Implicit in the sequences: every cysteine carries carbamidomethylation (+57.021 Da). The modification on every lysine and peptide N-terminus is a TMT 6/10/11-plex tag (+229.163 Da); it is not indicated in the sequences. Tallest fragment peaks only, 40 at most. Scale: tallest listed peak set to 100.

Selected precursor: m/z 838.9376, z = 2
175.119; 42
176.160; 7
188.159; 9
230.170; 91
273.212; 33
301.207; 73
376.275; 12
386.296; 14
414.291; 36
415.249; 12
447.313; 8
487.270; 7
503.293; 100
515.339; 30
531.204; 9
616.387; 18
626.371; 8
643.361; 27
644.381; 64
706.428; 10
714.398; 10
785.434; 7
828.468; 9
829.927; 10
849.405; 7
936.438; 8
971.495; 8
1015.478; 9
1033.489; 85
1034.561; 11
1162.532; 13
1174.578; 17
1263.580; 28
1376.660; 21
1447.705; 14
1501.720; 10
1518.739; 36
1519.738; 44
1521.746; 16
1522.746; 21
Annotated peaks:
ion	m/z
y1+	175.119
y5+	503.293
y9+	849.405
y10+	936.438
y11+	1033.489
y12+	1162.532
y13+	1263.580
y14+	1376.660
b1+	301.207
b2+	414.291
b3+	515.339
b4+	644.381
b6+	828.468
b10+	1174.578
y11-H2O+	1015.478
b4-H2O+	626.371
a1+	273.212
a2+	386.296
a4+	616.387
precursor-H2O++	829.927
internal PSSGSD	531.204
intact tag	230.170
Best match: ALTEPSSGSDAGSIR, 99%
Modified residues: only the fixed ones; Bonds covered: 8 of 14; Observed mass: 1675.861 Da; Cleavage: one end was not made by the enzyme; Stretches of unproven order: S7-D10, A11-I14

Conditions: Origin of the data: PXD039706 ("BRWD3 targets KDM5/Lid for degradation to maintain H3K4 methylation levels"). The sample material stems from Drosophila melanogaster. Conditions of this sample: material: embryos; time: 18-24 h after egg laying; extract: anti-HA immunoprecipitation; mixed conditions: BRWD3-HA IP and Oregon-R control IP, 3 replicates each. Digestion: trypsin. Spectra from Orbitrap Fusion, fragmentation method HCD.